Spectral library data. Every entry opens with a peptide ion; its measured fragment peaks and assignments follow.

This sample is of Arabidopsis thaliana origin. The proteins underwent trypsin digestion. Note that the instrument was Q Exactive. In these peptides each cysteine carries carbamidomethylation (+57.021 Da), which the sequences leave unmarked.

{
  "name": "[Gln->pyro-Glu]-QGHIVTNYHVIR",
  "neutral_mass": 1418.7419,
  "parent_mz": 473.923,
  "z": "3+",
  "mz_array": [387.27,391.21,419.20,451.75,467.92,501.28,518.28,524.33,601.31,619.32,687.40,715.36,733.37,801.44,832.44,896.44,902.48],
  "intensity_array": [1.000,0.663,0.663,0.607,0.301,0.549,0.379,0.994,0.199,0.106,0.442,0.177,0.310,0.261,0.167,0.302,0.572],
  "assignment": ["y3","a4","b4","y7 2+","precursor-H2O 3+","y8 2+","b5","y4","b6-H2O","b6","y5","b7-H2O","b7","y6","","b8","y7"]
}
Certainty: very high, 99%

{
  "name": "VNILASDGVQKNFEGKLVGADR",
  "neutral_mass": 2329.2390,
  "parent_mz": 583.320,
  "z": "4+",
  "mz_array": [418.21,517.27,526.26,529.74,551.26,562.78,594.32,607.32,611.34,625.33,631.00,646.86,658.32,664.34,668.69,682.38,688.36,706.39,722.89,731.39,744.38,765.36,779.38,782.91,791.40,809.44,815.47,832.42,847.43,861.44,866.96,878.44,910.47,945.99,991.51,1002.53,1031.48,1051.50,1707.23],
  "intensity_array": [0.191,0.229,0.072,0.057,0.083,0.070,0.060,0.313,0.101,0.092,0.866,0.177,0.064,0.126,0.468,0.137,0.063,0.108,0.192,0.241,0.082,0.121,0.463,0.184,0.070,0.245,0.282,0.084,0.073,0.093,0.238,1.000,0.541,0.946,0.172,0.390,0.084,0.097,0.184],
  "assignment": ["y4","y5","","","","","y11-H2O 2+","y17 3+","b12-H2O 2+","","y18 3+","","","","y19 3+","","","y20 3+","y13-NH3 2+","y13 2+","y21 3+","","","","","y15 2+","y8","","","","y16 2+","","y17 2+","y18 2+","","y19 2+","","",""]
}
Certainty: very high, 99%

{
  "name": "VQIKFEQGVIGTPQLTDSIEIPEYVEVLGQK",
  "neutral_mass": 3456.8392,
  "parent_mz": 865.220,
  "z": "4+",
  "mz_array": [390.16,445.28,465.76,501.30,515.29,537.27,544.35,555.28,571.82,581.32,590.30,618.28,624.30,637.86,642.32,647.36,660.35,673.40,689.36,703.38,717.35,729.04,737.39,750.37,755.40,763.93,772.46,785.43,802.45,830.44,859.45,873.49,884.44,887.46,895.46,913.49,930.51,935.53,960.51,962.51,997.52,1012.55,1014.53,1024.51,1029.58,1064.56,1079.55,1084.08,1124.59,1137.58,1142.66,1161.62,1274.70,1283.72,1300.73,1403.76],
  "intensity_array": [0.050,0.052,0.022,0.045,0.034,0.018,0.044,0.056,0.019,0.205,0.014,0.055,0.016,0.022,0.025,0.010,0.019,0.069,0.046,0.011,0.054,0.011,0.013,0.019,0.027,0.012,0.067,0.020,0.055,0.022,0.018,0.021,0.071,0.013,0.033,0.025,0.114,0.141,0.029,0.059,0.041,0.027,0.033,0.022,0.191,0.094,0.035,0.037,0.070,0.039,0.152,1.000,0.072,0.029,0.179,0.160],
  "assignment": ["","y4","b8 2+","","b9 2+","","y5","int. PQLTD","","y10 2+","","int. PEYVE","","y11 2+","","","","y6","","","int. PEYVEV","","","","","","y7","","y14 2+","","","b7","","","","b8-NH3","b8","y8","","b18-H2O 2+","","b9-NH3","","","b9","y9","y19 2+","b20-NH3 2+","","","b10","y10","y11","b12-NH3","b12","y12"]
}
Certainty: very high, 99%

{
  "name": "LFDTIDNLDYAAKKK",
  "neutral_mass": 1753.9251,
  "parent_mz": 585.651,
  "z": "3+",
  "mz_array": [403.31,445.19,545.38,583.32,630.35,637.36,639.86,690.38,708.45,738.88,747.90,812.92,821.43,823.48,936.55,983.47,1050.60,1165.63],
  "intensity_array": [0.098,0.047,0.139,0.178,0.083,0.305,0.240,0.192,0.281,0.295,0.686,0.168,0.246,0.410,0.159,0.159,0.300,1.000],
  "assignment": ["y3","int. DTID","y5","y10 2+","","","y11 2+","y12 2+","y6","y13-H2O 2+","y13 2+","y14-NH3 2+","y14 2+","y7","y8","","y9","y10"]
}
Certainty: very high, 99%